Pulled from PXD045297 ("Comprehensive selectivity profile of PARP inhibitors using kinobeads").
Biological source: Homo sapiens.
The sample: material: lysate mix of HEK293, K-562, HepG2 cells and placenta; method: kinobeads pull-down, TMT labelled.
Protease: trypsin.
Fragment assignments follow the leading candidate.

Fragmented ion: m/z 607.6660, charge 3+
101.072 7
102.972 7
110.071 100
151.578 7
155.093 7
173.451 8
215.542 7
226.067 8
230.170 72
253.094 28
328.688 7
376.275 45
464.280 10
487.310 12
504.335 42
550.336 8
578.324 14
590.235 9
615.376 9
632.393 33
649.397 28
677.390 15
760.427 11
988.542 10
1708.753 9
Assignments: 101.07 [imm(Q)], 110.07 [imm(H)], 230.17 [whole tag], 253.09 [int. DH], 376.28 [y_1], 464.28 [b_2], 487.31 [y_2-17], 504.34 [y_2], 550.34 [a_3], 578.32 [b_3], 632.39 [y_3], 649.40 [a_4], 677.39 [b_4], 760.43 [b_5-64], 988.54 [b_7-64]
Potential peptides:
1) [TMT6plex]-PHNVM[Oxidation]IDHQQK[TMT6plex], 99%
Mods: a TMT 6/10/11-plex tag on the N-terminus, oxidation on M5 and a TMT 6/10/11-plex tag on K11
Calculated mass: 1819.9769 Da
Taxon: Homo sapiens
Residues the ladder does not order: P1-H2, M5-H8